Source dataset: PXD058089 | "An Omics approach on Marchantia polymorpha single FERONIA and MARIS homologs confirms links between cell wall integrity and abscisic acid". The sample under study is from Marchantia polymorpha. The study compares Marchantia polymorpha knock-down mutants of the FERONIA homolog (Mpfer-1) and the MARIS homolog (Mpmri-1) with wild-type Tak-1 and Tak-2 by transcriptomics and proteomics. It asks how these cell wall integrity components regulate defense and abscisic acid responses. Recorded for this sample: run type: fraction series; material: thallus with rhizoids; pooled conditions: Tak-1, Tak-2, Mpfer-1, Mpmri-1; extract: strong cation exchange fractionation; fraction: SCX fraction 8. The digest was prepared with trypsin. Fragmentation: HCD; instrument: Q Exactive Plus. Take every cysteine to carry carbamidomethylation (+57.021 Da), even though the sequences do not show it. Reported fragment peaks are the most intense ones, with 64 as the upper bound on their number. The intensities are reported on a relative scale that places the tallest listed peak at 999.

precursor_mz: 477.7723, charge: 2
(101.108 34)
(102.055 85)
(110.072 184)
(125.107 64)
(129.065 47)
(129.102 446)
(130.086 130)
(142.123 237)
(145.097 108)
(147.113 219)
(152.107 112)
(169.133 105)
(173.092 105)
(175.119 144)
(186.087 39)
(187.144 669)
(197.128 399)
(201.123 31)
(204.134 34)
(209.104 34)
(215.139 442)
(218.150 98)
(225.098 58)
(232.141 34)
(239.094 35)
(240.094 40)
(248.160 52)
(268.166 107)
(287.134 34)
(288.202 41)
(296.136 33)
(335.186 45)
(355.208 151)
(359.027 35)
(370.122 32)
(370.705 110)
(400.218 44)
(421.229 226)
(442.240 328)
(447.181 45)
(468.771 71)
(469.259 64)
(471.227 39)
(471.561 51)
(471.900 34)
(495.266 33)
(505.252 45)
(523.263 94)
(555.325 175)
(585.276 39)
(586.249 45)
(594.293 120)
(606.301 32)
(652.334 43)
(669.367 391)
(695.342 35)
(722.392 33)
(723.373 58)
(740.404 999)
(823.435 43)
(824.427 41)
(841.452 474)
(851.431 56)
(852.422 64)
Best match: LTANISHAK (99%)
Modified residues: none
Elemental formula: C41H71N13O13
Precursor error: +0.6 ppm
Intensity explained: 78%
Bonds covered: 8 of 8
Observed mass: 953.530 Da
Fragment ions: 101.108 [immonium K], 110.072 [immonium H], 129.102 [y1-H2O], 130.086 [y1-NH3], 145.097 [int(TA-CO)], 147.113 [y1], 173.092 [int(TA)], 186.087 [int(AN)], 187.144 [a2], 197.128 [b2-H2O], 201.123 [y2-NH3], 209.104 [int(HA)], 215.139 [b2], 218.150 [y2], 225.098 [int(SH)], 268.166 [b3-H2O], 287.134 [int(TAN)], 296.136 [int(SHA)], 335.186 [y6 2+], 355.208 [y3], 370.705 [y7 2+], 400.218 [b4], 421.229 [y8 2+], 442.240 [y4], 468.771 [parent-H2O 2+], 469.259 [parent-NH3 2+], 555.325 [y5], 652.334 [y6-NH3], 669.367 [y6], 722.392 [y7-H2O], 723.373 [y7-NH3], 740.404 [y7], 823.435 [y8-H2O], 824.427 [y8-NH3], 841.452 [y8]